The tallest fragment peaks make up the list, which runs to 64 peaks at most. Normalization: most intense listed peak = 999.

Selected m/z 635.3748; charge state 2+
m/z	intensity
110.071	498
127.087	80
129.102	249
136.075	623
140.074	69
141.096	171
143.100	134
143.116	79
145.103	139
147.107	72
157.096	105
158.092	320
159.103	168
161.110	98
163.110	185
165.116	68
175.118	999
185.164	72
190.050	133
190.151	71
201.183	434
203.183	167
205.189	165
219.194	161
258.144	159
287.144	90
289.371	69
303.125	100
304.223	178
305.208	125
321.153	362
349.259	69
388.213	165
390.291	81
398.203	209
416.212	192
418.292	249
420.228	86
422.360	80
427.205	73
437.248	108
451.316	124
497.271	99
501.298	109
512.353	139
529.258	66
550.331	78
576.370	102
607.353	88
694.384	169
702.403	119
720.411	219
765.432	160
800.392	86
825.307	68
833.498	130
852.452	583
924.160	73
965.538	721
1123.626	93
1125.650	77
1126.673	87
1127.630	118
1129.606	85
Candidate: (itraq8)-LSASGLVYR
Match confidence: firm, 99%
Other contenders: none
Modified residues: an iTRAQ 8-plex tag on the N-terminus | Mass error: -3.5 ppm | Intensity explained: 39% | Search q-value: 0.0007 | Species: Phaeodactylum tricornutum | Precursor neutral mass: 1268.735 Da
Assigned peaks:
175.118 → y1
437.248 → y3
550.331 → y4
607.353 → y5
694.384 → y6
852.452 → y8
418.292 → b1
720.411 → b5
833.498 → b6
158.092 → y1-NH3
321.153 → y2-NH3
702.403 → b5-H2O
258.144 → int SGL
136.075 → Imm-Y
305.208 → intact tag

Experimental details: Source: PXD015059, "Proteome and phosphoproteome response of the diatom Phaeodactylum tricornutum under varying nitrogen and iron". Taxonomy: Phaeodactylum tricornutum. Sample details: material: cells. Cleaved with trypsin. Which instrument? LTQ Orbitrap Velos.